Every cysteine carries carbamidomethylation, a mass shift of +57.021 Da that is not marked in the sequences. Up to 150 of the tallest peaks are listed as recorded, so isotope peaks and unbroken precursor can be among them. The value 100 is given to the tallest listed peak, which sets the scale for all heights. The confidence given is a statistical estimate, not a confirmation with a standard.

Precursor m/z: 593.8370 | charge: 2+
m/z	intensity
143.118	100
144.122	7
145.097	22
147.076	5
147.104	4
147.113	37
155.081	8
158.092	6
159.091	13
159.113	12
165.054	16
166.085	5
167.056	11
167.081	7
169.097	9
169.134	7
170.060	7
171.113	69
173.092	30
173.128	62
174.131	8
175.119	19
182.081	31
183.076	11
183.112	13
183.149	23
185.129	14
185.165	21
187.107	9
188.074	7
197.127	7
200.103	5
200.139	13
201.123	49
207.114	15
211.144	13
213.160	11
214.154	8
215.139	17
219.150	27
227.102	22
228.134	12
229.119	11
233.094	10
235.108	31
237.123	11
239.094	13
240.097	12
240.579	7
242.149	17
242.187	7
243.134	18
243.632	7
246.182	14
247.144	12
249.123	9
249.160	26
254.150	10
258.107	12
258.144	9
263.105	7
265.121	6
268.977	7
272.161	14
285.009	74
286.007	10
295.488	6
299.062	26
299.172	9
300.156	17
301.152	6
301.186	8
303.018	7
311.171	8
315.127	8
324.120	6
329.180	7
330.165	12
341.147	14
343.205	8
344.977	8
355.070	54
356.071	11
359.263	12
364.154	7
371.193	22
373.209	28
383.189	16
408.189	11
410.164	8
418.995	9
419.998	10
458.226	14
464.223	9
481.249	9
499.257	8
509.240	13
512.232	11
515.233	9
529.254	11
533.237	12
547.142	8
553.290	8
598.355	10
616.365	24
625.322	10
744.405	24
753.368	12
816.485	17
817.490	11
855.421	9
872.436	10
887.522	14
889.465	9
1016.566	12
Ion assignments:
147.11 y1
246.18 y2
359.26 y3
616.37 y5
816.49 y7
887.52 y8
1016.57 y9
171.11 b2
300.16 b3
371.19 b4
458.23 b5
598.36 y5-H2O
143.12 a2
272.16 a3
330.17 internal-SLE
144.12 a2 M+1
817.49 y7 M+1
Likeliest peptide: AVEASLEQIVK
Match probability: 99%
Theoretical neutral mass: 1185.6605 Da; Share of listed intensity explained: 23%; Bonds covered: 8 of 10; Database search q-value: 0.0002; Protein: Coronin (MMYC01_204312, A0A175W5J3); Protein's organism: Madurella mycetomatis; Observed mass: 1185.659 Da

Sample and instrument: Sample organism: Madurella mycetomatis. Conditions of this sample: strain: MM55; material: mycelia; treatment: iron limitation; time: 7 days; medium: iron-deplete yeast nitrogen base with glucose and glutamine, pH 6.5; extract: SDS lysate, FASP tryptic digest. Proteolysis: trypsin. MS instrument: Q Exactive | fragmentation: HCD.